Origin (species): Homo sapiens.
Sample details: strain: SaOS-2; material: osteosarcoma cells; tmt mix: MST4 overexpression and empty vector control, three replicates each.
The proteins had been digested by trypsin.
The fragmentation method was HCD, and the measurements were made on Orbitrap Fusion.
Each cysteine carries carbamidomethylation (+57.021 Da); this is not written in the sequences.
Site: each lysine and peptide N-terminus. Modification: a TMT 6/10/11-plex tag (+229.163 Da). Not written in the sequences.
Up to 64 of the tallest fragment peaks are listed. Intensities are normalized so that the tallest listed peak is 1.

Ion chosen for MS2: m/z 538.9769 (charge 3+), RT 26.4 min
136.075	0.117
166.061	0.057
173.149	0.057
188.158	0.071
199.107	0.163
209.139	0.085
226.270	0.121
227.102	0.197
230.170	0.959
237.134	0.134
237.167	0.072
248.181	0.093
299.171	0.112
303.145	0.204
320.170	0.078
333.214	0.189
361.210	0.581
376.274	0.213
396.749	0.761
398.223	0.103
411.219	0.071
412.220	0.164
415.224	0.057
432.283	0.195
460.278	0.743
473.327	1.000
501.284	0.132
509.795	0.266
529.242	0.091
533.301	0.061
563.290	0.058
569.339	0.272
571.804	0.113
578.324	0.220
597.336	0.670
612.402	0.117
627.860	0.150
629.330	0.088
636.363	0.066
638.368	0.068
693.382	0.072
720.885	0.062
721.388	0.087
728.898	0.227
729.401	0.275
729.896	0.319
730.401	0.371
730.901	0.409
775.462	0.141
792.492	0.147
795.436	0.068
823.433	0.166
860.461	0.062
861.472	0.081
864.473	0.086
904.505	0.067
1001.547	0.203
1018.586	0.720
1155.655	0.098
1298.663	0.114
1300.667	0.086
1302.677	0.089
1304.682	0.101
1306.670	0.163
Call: MVHPEYRPK
Certainty: 99%
Modifications: only the fixed ones | Elemental formula: C68[13C]8H121N17[15N]2O17S | Protein match: Casein kinase II subunit beta (CSNK2B, P67870) | Location: 169-177 | Precursor neutral mass: 1613.909 Da | Cleavage: one end was not made by the enzyme | Stretches of unproven order: P4-E5, Y6-R7
Ions assigned:
mz,ion
376.27,y1
473.33,y2
237.17,y2(2+)
792.49,y4
396.75,y4(2+)
1018.59,y6
509.80,y6(2+)
1155.66,y7
578.32,y7(2+)
627.86,y8(2+)
361.21,b1
460.28,b2
597.34,b3
299.17,b3(2+)
823.43,b5
412.22,b5(2+)
571.80,b7(2+)
612.40,y3-17
775.46,y4-17
904.51,y5-17
501.28,y6-17(2+)
563.29,b7-17(2+)
333.21,a1
432.28,a2
569.34,a3
795.44,a5
533.30,p-17(3+)
199.11,int PE-28
209.14,int VH-28
227.10,int PE
237.13,int VH
320.17,int YR
136.08,immonium Y
230.17,tag ion